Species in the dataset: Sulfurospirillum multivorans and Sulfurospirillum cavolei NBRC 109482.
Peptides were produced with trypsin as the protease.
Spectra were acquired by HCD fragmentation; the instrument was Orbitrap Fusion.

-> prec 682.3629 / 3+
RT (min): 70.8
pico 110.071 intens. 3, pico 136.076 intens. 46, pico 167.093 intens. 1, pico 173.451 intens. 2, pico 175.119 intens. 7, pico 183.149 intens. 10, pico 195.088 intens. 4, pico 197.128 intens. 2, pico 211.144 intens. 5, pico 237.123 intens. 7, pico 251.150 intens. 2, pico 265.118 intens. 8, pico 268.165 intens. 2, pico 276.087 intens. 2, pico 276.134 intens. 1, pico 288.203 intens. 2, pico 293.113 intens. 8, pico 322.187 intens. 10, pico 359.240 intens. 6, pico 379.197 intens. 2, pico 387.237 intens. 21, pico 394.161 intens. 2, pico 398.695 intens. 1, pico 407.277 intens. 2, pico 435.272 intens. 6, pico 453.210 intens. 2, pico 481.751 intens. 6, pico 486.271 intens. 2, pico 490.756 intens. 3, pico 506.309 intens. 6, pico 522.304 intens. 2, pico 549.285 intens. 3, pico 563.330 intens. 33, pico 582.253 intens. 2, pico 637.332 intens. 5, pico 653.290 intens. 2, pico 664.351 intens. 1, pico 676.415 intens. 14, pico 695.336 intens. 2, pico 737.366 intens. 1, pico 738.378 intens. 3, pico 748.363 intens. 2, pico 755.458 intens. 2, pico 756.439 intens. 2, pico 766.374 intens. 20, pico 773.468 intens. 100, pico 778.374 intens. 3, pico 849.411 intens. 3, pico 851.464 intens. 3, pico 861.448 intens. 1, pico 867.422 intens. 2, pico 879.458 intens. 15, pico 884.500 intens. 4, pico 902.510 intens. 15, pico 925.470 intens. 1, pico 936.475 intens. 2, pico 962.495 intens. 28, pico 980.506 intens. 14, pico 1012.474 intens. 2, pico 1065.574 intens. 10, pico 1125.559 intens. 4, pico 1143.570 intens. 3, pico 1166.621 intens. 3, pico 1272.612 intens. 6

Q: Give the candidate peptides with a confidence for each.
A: LAHLSDELTYEPLGFAIR (99%)

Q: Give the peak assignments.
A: 175.12 -> y1; 288.20 -> y2; 359.24 -> y3; 506.31 -> y4; 563.33 -> y5; 676.42 -> y6; 773.47 -> y7; 387.24 -> y7 2+; 902.51 -> y8; 1065.57 -> y9; 1166.62 -> y10; 322.19 -> b3; 435.27 -> b4; 522.30 -> b5; 637.33 -> b6; 766.37 -> b7; 879.46 -> b8; 980.51 -> b9; 490.76 -> b9 2+; 1143.57 -> b10; 1272.61 -> b11; 756.44 -> y7-NH3; 884.50 -> y8-H2O; 748.36 -> b7-H2O; 861.45 -> b8-H2O; 962.50 -> b9-H2O; 481.75 -> b9-H2O 2+; 1125.56 -> b10-H2O; 407.28 -> a4; 738.38 -> a7; 851.46 -> a8; 183.15 -> internal PL-CO; 211.14 -> internal PL; 237.12 -> internal TY-CO; 251.15 -> internal HL; 265.12 -> internal TY; 268.17 -> internal PLG; 276.13 -> internal GFA; 293.11 -> internal YE; 394.16 -> internal TYE; 453.21 -> internal HLSD; 486.27 -> internal PLGFA; 110.07 -> imm. H; 136.08 -> imm. Y

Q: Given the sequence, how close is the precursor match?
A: Compared with the calculated m/z (682.3616), the error amounts to +1.9 ppm.

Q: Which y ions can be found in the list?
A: y1, y2, y3, y4, y5, y6, y7, y8, y9 and y10.